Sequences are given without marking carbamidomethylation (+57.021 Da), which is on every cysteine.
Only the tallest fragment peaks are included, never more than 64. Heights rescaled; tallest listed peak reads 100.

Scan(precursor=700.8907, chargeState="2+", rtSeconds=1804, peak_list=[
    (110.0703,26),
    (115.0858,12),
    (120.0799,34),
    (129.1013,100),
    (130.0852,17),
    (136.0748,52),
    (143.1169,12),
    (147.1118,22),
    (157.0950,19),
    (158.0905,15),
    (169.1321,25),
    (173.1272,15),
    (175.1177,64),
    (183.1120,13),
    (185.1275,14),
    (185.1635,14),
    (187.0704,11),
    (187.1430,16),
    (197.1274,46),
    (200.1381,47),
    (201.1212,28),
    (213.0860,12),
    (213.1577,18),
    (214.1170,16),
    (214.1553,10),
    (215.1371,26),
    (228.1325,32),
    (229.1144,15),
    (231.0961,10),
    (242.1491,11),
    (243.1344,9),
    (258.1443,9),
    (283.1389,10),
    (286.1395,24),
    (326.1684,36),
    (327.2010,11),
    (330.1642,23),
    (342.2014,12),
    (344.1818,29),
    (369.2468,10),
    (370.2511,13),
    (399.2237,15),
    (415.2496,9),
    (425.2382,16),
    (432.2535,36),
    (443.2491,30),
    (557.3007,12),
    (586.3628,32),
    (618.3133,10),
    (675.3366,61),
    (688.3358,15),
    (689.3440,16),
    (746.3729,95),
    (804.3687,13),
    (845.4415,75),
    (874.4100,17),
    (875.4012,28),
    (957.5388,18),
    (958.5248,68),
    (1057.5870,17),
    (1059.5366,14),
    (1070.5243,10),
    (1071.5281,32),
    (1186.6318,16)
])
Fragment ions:
* 175.1177 = y1
* 432.2535 = y4
* 618.3133 = y6
* 675.3366 = y7
* 746.3729 = y8
* 845.4415 = y9
* 958.5248 = y10
* 1057.5870 = y11
* 1186.6318 = y12
* 215.1371 = b2
* 344.1818 = b3
* 443.2491 = b4
* 158.0905 = y1-NH3
* 197.1274 = b2-H2O
* 326.1684 = b3-H2O
* 425.2382 = b4-H2O
* 187.1430 = a2
* 415.2496 = a4
* 129.1013 = GV-CO internal
* 157.0950 = GV internal
* 173.1272 = VT-CO internal
* 183.1120 = VT-H2O internal
* 185.1635 = VL-CO internal
* 187.0704 = AD internal
* 201.1212 = VT internal
* 213.0860 = TE-H2O internal
* 213.1577 = VL internal
* 228.1325 = VAG internal
* 229.1144 = EV internal
* 231.0961 = TE internal
* 258.1443 = GVT internal
* 330.1642 = TEV internal
* 342.2014 = EVL internal
Candidates, best first: {"LTEVLVAGADGVTR": "99%"}
Chemical formula: C60H105N17O21; Theoretical neutral mass: 1399.7671 Da; Cleavages seen: 9 of 13; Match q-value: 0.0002; Precursor neutral mass: 1399.767 Da; Residues whose order the peaks leave open: L1-T2, A9-D10, G11-T13

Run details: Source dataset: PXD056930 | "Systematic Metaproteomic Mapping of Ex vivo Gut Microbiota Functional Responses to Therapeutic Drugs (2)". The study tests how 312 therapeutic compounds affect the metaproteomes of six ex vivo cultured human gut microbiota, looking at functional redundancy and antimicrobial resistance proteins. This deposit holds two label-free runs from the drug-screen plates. Recorded for this sample: organism: human gut metagenome; material: feces (ex vivo cultured gut microbiota). The protease used was trypsin. MS2 spectra: HCD, acquired on Orbitrap Exploris 480.